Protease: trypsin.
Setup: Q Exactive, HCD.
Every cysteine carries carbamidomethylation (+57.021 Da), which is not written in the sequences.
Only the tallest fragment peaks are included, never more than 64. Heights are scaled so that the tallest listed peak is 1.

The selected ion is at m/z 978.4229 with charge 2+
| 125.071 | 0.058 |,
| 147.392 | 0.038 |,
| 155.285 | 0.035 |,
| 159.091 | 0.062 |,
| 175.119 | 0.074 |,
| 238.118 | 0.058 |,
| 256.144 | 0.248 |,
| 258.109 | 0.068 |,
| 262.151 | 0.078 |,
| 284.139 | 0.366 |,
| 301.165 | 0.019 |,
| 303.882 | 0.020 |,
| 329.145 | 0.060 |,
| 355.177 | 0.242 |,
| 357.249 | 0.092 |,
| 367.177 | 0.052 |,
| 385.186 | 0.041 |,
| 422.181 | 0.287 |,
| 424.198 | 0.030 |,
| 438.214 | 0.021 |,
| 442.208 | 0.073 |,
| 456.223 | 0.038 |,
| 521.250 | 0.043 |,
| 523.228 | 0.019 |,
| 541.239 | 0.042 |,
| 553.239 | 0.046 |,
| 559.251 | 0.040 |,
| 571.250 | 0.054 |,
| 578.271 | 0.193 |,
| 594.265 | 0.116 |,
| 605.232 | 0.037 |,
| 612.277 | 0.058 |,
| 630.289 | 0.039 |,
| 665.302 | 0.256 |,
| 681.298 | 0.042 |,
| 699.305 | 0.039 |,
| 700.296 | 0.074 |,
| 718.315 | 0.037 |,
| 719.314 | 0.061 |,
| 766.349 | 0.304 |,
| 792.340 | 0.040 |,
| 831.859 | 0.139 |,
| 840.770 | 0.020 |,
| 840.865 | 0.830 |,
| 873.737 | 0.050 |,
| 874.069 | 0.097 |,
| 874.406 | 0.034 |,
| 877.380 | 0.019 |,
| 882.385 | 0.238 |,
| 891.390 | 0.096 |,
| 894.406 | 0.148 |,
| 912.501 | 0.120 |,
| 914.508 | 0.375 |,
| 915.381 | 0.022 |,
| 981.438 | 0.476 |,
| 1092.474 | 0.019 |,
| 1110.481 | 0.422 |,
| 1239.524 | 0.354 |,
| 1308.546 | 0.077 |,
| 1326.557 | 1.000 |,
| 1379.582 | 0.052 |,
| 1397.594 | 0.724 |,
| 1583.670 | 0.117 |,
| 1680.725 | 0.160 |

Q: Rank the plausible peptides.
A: SSTPWASEESQTSGVCSR
Assignment confidence: 0.99

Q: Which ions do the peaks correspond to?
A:
* 1326.557 = y12
* 840.865 = y15++
* 1397.594 = y13
* 981.438 = y9
* 1110.481 = y10
* 284.139 = int. PW
* 1239.524 = y11
* 766.349 = y7
* 422.181 = y3
* 665.302 = y6
* 256.144 = int. PW-CO
* 355.177 = int. PWA
* 882.385 = y16-H2O++
* 578.271 = y5
* 1680.725 = y15
* 894.406 = y8
* 831.859 = y15-H2O++
* 1583.670 = y14
* 891.390 = y16++
* 262.151 = y2
* 1308.546 = y12-H2O
* 700.296 = int. PWASEE
* 175.119 = y1
* 442.208 = int. PWAS
* 258.109 = b3-H2O
* 159.091 = Imm-W
* 612.277 = b6-H2O
* 571.250 = int. PWASE
* 1379.582 = y13-H2O
* 367.177 = int. TPW-H2O
* 521.250 = y4
* 541.239 = b5-H2O
* 385.186 = int. TPW
* 792.340 = y14++
* 559.251 = b5
* 630.289 = b6
* 699.305 = y13++
* 456.223 = int. TPWA
* 877.380 = y8-NH3
* 1092.474 = y10-H2O